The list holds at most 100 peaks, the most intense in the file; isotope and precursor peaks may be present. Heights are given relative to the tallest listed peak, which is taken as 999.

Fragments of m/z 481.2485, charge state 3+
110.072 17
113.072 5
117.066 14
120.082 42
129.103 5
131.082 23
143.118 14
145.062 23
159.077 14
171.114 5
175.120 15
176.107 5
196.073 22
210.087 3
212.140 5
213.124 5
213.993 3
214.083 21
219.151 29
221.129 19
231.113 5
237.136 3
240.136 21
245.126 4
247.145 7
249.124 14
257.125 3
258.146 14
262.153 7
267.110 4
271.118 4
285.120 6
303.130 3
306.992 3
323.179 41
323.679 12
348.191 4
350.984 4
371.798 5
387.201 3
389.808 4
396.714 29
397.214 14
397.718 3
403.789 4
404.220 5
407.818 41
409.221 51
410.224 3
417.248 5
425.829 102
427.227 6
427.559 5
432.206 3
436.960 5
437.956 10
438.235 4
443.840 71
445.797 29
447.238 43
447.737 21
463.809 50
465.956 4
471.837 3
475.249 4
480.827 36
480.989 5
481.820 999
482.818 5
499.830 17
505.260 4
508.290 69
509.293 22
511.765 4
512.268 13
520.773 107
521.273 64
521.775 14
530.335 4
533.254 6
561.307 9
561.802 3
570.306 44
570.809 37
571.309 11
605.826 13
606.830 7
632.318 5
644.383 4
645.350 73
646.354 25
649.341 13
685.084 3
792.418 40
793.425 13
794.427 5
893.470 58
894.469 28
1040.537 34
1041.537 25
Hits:
- GSSAVFTFHVFSR: 99%
Modifications: none
Chemical formula: C67H96N18O18
Error: +6.0 ppm
Source protein: Protein furry homolog-like (FRYL, O94915)
Position in protein: 2700-2712
Ions assigned: y_1+ = 175.120, y_2+ = 262.153, y_3+ = 409.221, y_4+ = 508.290, y_5+ = 645.350, y_5++ = 323.179, y_6+ = 792.418, y_6++ = 396.714, y_7+ = 893.470, y_7++ = 447.238, y_8+ = 1040.537, y_8++ = 520.773, y_9++ = 570.306, y_10++ = 605.826, y_10+++ = 404.220, y_11++ = 649.341, b_2+ = 145.062, b_4+ = 303.130, y_2-NH3+ = 245.126, y_7-H2O++ = 438.235, y_8-H2O++ = 511.765, y_9-H2O++ = 561.307, b_3-H2O+ = 214.083, b_4-H2O+ = 285.120, a_2+ = 117.066, p-H2O+++ = 475.249, int. SA-CO = 131.082, int. AV-CO = 143.118, int. SA = 159.077, int. AV = 171.114, int. VF-CO = 219.151, int. FT-CO = 221.129, int. FT-H2O = 231.113, int. HV = 237.136, int. SAV-H2O = 240.136, int. VF = 247.145, int. FT = 249.124, int. SAV = 258.146, int. VFT = 348.191, int. FTFH = 533.254, imm. H = 110.072, imm. F = 120.082, y_5++ isotope = 323.679, y_6++ isotope = 397.214, y_6++ 2nd isotope = 397.718, y_3+ isotope = 410.224, y_7++ isotope = 447.737, y_4+ isotope = 509.293, y_8++ isotope = 521.273, y_8++ 2nd isotope = 521.775, y_9++ isotope = 570.809, y_9++ 2nd isotope = 571.309, y_5+ isotope = 646.354, y_6+ isotope = 793.425, y_6+ 2nd isotope = 794.427, y_7+ isotope = 894.469, y_8+ isotope = 1041.537

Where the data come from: Sample source (organism): Homo sapiens. Precursors were fragmented using HCD.